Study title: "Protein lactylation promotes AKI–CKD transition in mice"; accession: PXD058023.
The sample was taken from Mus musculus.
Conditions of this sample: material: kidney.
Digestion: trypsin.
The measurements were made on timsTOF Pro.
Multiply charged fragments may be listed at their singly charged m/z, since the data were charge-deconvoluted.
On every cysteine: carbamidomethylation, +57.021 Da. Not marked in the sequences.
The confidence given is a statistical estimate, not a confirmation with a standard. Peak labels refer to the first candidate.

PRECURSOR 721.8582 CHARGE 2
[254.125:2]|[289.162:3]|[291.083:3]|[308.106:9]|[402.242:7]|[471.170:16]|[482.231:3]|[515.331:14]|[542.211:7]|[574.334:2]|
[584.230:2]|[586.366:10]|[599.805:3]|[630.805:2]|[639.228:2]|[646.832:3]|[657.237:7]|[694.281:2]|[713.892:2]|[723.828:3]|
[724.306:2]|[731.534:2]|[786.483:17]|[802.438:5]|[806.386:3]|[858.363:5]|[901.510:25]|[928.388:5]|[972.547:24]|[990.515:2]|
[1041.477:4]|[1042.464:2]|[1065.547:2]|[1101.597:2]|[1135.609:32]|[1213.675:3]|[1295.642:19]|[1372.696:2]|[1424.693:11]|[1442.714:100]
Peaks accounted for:
1442.71 → precursor
1135.61 → y9
901.51 → y7
972.55 → y8
1295.64 → y10
786.48 → y6
471.17 → b3
515.33 → y4
586.37 → y5
308.11 → b2
657.24 → b5
542.21 → b4
402.24 → y3
928.39 → b7
1041.48 → b8
289.16 → y2
639.23 → b5-H2O
Sequences that fit: {"FCYADK(lac)ALLNR": 0.90}
Precursor error: -0.4 ppm
Intensity explained: 82%
Bonds covered: 9 of 10
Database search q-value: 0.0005
Protein match: Delta-1-pyrroline-5-carboxylate dehydrogenase, mitochondrial (Aldh4a1, Q8CHT0)
Position in protein: 93-103
Species: Mus musculus
Neutral mass: 1441.702 Da
Residues the ladder does not order: N10-R11